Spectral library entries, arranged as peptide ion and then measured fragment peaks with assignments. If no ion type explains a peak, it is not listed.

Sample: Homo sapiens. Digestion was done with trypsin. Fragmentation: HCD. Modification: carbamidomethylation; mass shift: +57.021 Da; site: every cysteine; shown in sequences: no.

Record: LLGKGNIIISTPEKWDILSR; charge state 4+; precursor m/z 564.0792
175.119 20 y1
199.180 43 a2
201.123 9 int. IS
227.103 23 int. PE
227.175 15 b2
262.150 9 y2
285.155 11 int. GNI
348.724 7 b7++
355.198 17 int. PEK
375.235 12 y3
459.264 14 y7++
488.319 26 y4
572.311 100 y9++
583.356 38 b6
603.345 28 y5
622.835 24 y10++
666.350 28 y11++
696.439 94 b7
722.892 40 y12++
789.424 56 y6
809.524 25 b8
917.520 28 y7
1046.562 14 y8
1143.614 38 y9
1244.660 4 y10
1331.697 7 y11
1444.784 1 y12
1445.789 2 y12 isotope
Confidence: confident

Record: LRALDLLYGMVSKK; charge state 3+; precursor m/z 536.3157
129.102 34 y1-H2O
136.075 94 imm Y
147.113 12 y1
216.134 21 int. SK
275.207 8 y2
325.188 4 y6++
352.132 6 int. YGM
362.239 19 y3
375.169 4 int. GMVS
406.719 14 y7++
461.308 14 y4
569.339 70 b5
592.347 14 y5
649.369 60 y6
654.430 4 a6
682.423 100 b6
767.512 14 a7
794.423 3 y7-H2O
795.507 58 b7
812.432 60 y7
925.515 4 y8
930.578 2 a8
958.570 2 b8
1015.591 6 b9
1146.633 1 b10
Confidence: confident

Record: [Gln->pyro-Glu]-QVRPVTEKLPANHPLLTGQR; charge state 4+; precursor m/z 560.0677
110.071 82 imm H
175.119 53 y1
367.210 8 b3
392.737 19 y7++
401.891 8 y11+++
420.199 15 int. PANH
461.243 19 y4
508.798 24 b9-H2O++
517.803 37 b9++
574.331 39 y5
602.333 100 y11++
658.875 17 b12++
687.415 21 y6
727.399 25 b13++
784.467 92 y7
793.419 54 b7
921.518 35 b8
1034.600 8 b9
1106.605 2 y10
1203.670 3 y11
Confidence: confident